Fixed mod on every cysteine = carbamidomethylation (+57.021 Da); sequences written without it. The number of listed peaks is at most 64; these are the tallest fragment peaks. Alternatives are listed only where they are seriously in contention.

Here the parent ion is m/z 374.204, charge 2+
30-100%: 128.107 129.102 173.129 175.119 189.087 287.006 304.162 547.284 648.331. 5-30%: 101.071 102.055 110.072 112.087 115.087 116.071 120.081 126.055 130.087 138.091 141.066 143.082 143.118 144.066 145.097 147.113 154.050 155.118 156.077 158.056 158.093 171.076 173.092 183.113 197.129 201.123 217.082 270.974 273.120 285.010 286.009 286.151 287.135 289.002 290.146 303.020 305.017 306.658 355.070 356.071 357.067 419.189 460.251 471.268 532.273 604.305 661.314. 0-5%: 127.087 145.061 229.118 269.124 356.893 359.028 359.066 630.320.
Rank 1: VTSGLDR
How sure: high, 99%
Lower-ranked matches: none found
Mods: none
Elemental formula: C30H54N10O12
Monoisotopic mass: 746.3923 Da
Explained intensity: 29%
Peptide ends: one end was not made by the enzyme
Residues the ladder does not order: G4-L5
Fragment matches: 112.087 R-NH3 immonium | 158.093 y1-NH3 | 173.129 a2 | 175.119 y1 | 183.113 b2-H2O | 201.123 b2 | 273.120 y2-NH3 | 290.146 y2 | 460.251 y4 | 547.284 y5 | 630.320 y6-H2O | 648.331 y6

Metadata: Sample species: Rattus norvegicus. Recorded for this sample: method: nanoLC-MS/MS, data-dependent acquisition, label-free. Digestion protease: trypsin.